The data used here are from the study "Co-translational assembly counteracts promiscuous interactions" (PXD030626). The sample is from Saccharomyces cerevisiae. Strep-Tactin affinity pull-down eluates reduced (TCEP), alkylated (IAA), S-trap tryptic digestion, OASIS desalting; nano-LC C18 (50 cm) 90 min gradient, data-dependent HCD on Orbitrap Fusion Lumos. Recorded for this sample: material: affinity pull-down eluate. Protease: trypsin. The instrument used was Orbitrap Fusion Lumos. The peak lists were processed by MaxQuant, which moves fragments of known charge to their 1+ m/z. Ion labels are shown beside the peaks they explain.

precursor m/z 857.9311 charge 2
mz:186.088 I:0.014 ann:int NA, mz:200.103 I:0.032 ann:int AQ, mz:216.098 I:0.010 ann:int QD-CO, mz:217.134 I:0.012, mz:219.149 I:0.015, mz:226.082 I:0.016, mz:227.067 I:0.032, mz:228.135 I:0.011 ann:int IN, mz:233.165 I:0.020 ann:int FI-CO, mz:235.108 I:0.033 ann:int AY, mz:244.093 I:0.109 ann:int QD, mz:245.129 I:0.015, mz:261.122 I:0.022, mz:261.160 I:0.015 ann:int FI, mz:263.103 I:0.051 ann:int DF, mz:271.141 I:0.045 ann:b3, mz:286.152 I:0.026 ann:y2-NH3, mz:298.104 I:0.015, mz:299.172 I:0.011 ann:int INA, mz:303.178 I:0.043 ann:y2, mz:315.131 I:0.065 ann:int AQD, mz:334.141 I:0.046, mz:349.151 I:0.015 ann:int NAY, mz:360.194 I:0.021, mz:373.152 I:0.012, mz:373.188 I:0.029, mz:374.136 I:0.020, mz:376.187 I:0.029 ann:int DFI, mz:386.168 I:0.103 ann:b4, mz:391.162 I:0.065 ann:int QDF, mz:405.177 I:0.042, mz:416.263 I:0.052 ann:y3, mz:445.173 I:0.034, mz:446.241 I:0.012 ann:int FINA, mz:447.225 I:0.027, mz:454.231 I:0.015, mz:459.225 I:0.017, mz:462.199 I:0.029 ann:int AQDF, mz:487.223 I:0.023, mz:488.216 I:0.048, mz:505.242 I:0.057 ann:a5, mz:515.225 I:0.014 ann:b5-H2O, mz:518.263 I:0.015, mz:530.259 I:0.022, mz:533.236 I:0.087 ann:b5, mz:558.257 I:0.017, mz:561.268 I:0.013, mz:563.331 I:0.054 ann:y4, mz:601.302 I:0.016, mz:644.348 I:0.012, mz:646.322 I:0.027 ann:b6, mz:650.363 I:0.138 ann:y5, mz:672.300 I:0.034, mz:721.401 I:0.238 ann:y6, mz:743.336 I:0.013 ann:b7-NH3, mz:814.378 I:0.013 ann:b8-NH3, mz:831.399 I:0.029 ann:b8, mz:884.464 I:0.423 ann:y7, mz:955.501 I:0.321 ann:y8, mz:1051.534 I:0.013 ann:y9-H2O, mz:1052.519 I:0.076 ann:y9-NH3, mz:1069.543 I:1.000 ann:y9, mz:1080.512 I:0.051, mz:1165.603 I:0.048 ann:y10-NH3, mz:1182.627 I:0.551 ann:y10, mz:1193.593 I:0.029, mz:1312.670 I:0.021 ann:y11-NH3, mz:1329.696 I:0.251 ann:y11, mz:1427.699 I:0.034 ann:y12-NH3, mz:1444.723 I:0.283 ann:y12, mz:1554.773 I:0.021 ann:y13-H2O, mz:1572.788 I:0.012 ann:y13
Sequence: AAQDFINAYASFLQR, very strong
Modified residues: none
Calculated mass: 1713.8475 Da
Precursor mass error: +0.1 ppm
Matched intensity: 87%
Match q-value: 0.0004
Observed mass: 1713.848 Da
Cleavage: one end was not made by the enzyme
Stretches of unproven order: Q14-R15